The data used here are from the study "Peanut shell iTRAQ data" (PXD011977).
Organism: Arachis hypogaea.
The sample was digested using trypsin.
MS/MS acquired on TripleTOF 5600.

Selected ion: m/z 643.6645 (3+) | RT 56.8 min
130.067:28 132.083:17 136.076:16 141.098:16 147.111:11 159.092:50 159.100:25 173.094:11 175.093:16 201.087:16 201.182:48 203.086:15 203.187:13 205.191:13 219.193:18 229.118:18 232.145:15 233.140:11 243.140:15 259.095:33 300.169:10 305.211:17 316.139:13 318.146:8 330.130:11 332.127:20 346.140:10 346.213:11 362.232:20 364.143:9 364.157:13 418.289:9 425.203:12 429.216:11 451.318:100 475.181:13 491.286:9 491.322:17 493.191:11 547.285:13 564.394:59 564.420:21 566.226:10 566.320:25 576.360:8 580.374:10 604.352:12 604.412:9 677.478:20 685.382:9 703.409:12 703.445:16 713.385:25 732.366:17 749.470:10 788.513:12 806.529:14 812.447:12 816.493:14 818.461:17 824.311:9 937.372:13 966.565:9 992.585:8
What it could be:
1. MAEYAEELWELLK[iTRAQ8plex] (firm, 99%)
Chemical formula: C82[13C]7H137N18[15N]O26S | Calculated monoisotopic mass: 1927.9908 Da | Explained intensity: 28% | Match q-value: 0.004 | Organism: Arachis hypogaea | Precursor neutral mass: 1927.972 Da
Fragment matches: 451.318 (y1+), 677.478 (y3+), 806.529 (y4+), 203.086 (b2+), 332.127 (b3+), 566.226 (b5+), 824.311 (b7+), 788.513 (y4-H2O+), 330.130 (int AEE), 429.216 (int ELW), 493.191 (int EYAE), 136.076 (imm Y), 159.092 (imm W), 305.211 (intact tag)